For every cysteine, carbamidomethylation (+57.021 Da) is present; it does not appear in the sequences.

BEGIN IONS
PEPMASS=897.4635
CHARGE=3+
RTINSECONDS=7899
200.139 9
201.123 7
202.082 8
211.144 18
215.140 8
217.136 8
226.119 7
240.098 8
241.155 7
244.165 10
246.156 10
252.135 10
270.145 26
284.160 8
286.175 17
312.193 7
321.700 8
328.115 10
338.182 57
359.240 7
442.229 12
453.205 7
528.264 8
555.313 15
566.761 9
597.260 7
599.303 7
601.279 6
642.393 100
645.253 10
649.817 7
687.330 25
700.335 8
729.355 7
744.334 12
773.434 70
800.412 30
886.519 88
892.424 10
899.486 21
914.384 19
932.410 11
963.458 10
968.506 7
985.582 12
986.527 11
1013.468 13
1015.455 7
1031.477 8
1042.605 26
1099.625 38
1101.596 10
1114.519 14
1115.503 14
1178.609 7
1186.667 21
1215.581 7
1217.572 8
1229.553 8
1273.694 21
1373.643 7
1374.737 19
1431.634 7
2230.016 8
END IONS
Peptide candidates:
1. TALPATPDDSFTVTSSGGVLMPSVIAR [0.99]
Formula: C117H192N30O40S | Precursor mass error: +2.0 ppm | Bonds covered: 14 of 26 | Protein match: Carboxypeptidase regulatory-like domain-containing protein (Rmet_1402, Q1LNJ1)
Explained peaks:
246.156,y2
359.240,y3
642.393,y6
321.700,y6(2+)
773.434,y7
886.519,y8
985.582,y9
1042.605,y10
1099.625,y11
1186.667,y12
1273.694,y13
1374.737,y14
286.175,b3
555.313,b6
1217.572,b12
201.123,internal TV
202.082,internal SGG
211.144,internal LP
252.135,internal PAT-H2O
270.145,internal PAT
284.160,internal PSV
328.115,internal PDD

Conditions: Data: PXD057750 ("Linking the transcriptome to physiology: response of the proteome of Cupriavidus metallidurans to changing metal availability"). Origin (species): Cupriavidus metallidurans CH34. Experimental condition: medium: Tris-buffered mineral salt medium with sodium gluconate. The digesting enzyme was trypsin. For these measurements the instrument was Orbitrap Exploris 480 and fragmentation was done by HCD.